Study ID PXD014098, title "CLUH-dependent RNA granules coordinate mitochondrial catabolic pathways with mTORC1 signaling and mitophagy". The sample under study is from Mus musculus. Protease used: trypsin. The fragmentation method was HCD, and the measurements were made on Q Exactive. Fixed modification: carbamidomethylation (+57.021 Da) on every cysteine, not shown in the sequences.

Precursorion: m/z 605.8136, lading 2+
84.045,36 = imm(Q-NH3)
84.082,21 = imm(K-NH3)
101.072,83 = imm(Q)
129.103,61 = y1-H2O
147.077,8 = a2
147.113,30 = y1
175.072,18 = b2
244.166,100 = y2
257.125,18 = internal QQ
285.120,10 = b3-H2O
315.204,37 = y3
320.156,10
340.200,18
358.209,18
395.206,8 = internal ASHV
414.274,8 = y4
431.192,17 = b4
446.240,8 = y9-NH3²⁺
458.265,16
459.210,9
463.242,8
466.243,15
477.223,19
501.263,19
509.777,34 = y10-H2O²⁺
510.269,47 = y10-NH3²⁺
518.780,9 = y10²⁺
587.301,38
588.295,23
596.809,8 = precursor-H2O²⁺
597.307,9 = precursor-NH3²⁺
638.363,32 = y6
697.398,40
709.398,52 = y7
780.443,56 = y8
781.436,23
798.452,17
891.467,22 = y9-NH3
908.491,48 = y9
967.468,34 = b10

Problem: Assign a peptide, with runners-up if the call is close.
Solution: SSQQAASHVAPK
Est. probability: 99%

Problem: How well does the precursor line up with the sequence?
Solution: By calculation the m/z is 605.8124, which means an error of +2.0 ppm.

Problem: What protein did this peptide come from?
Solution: Ceruloplasmin (Cp, Q61147), residues 496 to 507.